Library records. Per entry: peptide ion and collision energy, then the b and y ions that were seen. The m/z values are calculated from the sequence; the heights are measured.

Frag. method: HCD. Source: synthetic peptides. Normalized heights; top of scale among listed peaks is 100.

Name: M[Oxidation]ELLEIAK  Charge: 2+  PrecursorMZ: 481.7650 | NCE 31
147.1128/55.0 y1
218.1499/50.0 y2
277.0853/38.0 b2
331.2340/37.0 y3
390.1693/43.0 b3
460.2766/48.0 y4
503.2534/5.0 b4
573.3607/100.0 y5
632.2960/10.0 b5
686.4447/86.0 y6
815.4873/30.0 y7

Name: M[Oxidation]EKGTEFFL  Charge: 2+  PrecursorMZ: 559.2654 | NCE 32
132.1019/41.0 y1
277.0853/8.0 b2
279.1703/59.0 y2
346.6496/7.0 b6++
405.1802/6.0 b3
420.1838/7.0 b7++
462.2017/6.0 b4
692.2920/65.0 b6
839.3604/100.0 b7
841.4454/1.0 y7
986.4288/12.0 b8

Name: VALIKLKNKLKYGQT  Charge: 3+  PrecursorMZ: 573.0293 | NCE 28
120.0655/23.0 y1
171.1128/55.0 b2
248.1241/3.0 y2
284.1969/27.0 b3
355.1976/2.0 y6++
397.2809/5.0 b4
419.2451/3.0 y7++
440.8026/3.0 b8++
468.2089/4.0 y4
476.2665/9.0 y8++
504.8500/16.0 b9++
596.3038/12.0 y5
596.8561/14.0 y10++
625.4396/4.0 b11++
638.4600/5.0 b6
660.9036/53.0 y11++
706.9713/5.0 b12++
709.3879/21.0 y6
717.4456/59.0 y12++
735.4819/5.0 b13++
773.9876/100.0 y13++
799.5112/28.0 b14++
809.5062/58.0 y14++
837.4828/4.0 y7
1079.6207/1.0 y9
1192.7048/2.0 y10

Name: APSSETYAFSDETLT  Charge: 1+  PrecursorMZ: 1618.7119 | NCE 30
169.0972/10.0 b2
472.2038/31.0 b5
573.2515/31.0 b6
736.3148/100.0 b7
807.3519/63.0 b8
812.3672/8.0 y7
883.4044/28.0 y8
954.4203/50.0 b9
1156.4794/17.0 b11
1285.5219/20.0 b12
1386.5696/11.0 b13

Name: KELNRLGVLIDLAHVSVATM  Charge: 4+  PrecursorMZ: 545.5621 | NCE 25
150.0583/57.0 y1
251.1060/25.0 y2
512.3191/3.0 b9++
524.9789/5.0 b14+++
558.0016/8.0 b15+++
568.8611/2.0 b10++
587.0123/18.0 b16+++
620.0352/18.0 b17+++
626.3746/4.0 b11++
643.7142/100.0 b18+++
677.3967/42.0 b19+++
718.4352/2.0 b13++
786.9647/2.0 b14++
836.4988/2.0 b15++
880.0149/2.0 b16++
929.5491/4.0 b17++
965.0676/11.0 b18++

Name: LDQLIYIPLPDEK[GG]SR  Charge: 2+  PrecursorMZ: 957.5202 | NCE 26
357.1768/12.0 b3
470.2609/17.0 b4
583.3450/12.0 b5
633.3315/8.0 y4
746.4083/23.0 b6
843.4647/1.0 y13++
845.4112/8.0 y6
859.4924/14.0 b7
956.5452/1.0 b8
958.4952/2.0 y7
1055.5480/100.0 y8
1069.6292/1.0 b9
1168.6321/18.0 y9
1331.6954/29.0 y10
1444.7794/6.0 y11

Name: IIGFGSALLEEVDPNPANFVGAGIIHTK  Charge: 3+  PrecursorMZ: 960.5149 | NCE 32
147.1128/3.0 y1
227.1754/51.0 b2
248.1605/13.0 y2
284.1969/37.0 b3
385.2194/42.0 y3
498.3035/21.0 y4
575.3188/2.0 b6
611.3875/3.0 y5
614.3458/2.0 y12++
646.3559/33.0 b7
662.8723/41.0 y13++
668.4090/23.0 y6
719.8937/4.0 y14++
739.4461/14.0 y7
759.4399/30.0 b8
768.4201/59.0 y15++
796.4676/100.0 y8
825.9335/7.0 y16++
872.5240/10.0 b9
875.4678/6.0 y17++
895.5359/49.0 y9
939.9891/7.0 y18++
1001.5666/7.0 b10
1004.5104/14.0 y19++
1042.6044/28.0 y10
1061.0524/10.0 y20++
1117.5944/8.0 y21++
1130.6093/9.0 b11
1156.6473/41.0 y11
1196.6290/4.0 y23++
1225.1398/4.0 y24++
1227.6844/8.0 y12
1229.6776/5.0 b12
1324.7372/52.0 y13
1327.1847/16.0 y26++
1344.7046/13.0 b13
1438.7802/5.0 y14
1535.8329/51.0 y15
1555.8003/4.0 b15
1650.8599/17.0 y16
1652.8530/3.0 b16
1749.9282/4.0 y17
1878.9708/3.0 y18

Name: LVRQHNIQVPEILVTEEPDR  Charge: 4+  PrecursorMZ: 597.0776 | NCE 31
175.1190/16.0 y1
194.1030/2.0 y3++
213.1598/3.0 b2
290.1459/2.0 y2
369.2609/2.0 b3
373.6694/6.0 y6++
374.7143/10.0 b6++
387.1987/39.0 y3
431.2563/8.0 b7++
495.2856/46.0 b8++
497.3195/2.0 b4
516.2413/35.0 y4
544.8198/76.0 b9++
593.3462/4.0 b10++
634.3784/5.0 b5
645.2839/38.0 y5
657.8675/100.0 b11++
714.4095/63.0 b12++
746.3315/89.0 y6
770.9515/27.0 b13++
820.4858/3.0 b14++
845.4000/37.0 y7
861.5054/7.0 b7
958.4840/6.0 y8
989.5639/8.0 b8
1088.6323/38.0 b9
1314.7277/2.0 b11

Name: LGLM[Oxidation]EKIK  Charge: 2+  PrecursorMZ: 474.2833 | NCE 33
147.1128/63.0 y1
171.1128/35.0 b2
260.1969/18.0 y2
284.1969/12.0 b3
332.6885/13.0 y5++
388.2918/21.0 y3
389.2306/30.0 y6++
417.7413/67.0 y7++
431.2323/8.0 b4
517.3344/31.0 y4
560.2748/7.0 b5
664.3698/63.0 y5
688.3698/35.0 b6
777.4539/24.0 y6
801.4539/11.0 b7
834.4753/100.0 y7